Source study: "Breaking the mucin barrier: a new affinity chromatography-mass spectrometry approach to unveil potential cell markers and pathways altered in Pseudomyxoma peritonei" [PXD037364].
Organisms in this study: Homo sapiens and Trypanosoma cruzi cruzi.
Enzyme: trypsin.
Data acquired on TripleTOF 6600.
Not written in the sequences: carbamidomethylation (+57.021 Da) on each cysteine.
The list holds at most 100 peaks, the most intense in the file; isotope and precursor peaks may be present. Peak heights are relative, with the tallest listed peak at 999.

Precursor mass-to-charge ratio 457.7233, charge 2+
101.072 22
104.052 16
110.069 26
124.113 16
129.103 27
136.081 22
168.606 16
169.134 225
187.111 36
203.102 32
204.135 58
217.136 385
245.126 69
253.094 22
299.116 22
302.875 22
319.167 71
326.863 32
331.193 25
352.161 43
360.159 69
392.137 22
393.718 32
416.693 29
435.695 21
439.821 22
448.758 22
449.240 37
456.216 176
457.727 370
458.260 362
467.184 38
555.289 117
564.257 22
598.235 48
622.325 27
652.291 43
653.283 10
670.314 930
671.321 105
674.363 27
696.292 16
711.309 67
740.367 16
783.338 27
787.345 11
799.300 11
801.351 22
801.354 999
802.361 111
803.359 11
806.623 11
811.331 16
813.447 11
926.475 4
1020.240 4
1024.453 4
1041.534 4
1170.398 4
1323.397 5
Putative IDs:
1) MLDDHVGK [0.70]
2) none of these [0.30]
Fragment assignments: 204.135 [y2]; 555.289 [y5]; 670.314 [y6]; 360.159 [b3]; 711.309 [b6]; 129.103 [y1-18]; 187.111 [y2-17]; 653.283 [y6-17]; 217.136 [a2]; 457.727 [prec^2]; 253.094 [internal DH]; 352.161 [internal DHV]; 104.052 [Imm-M]; 110.069 [Imm-H]; 671.321 [y6 iso1]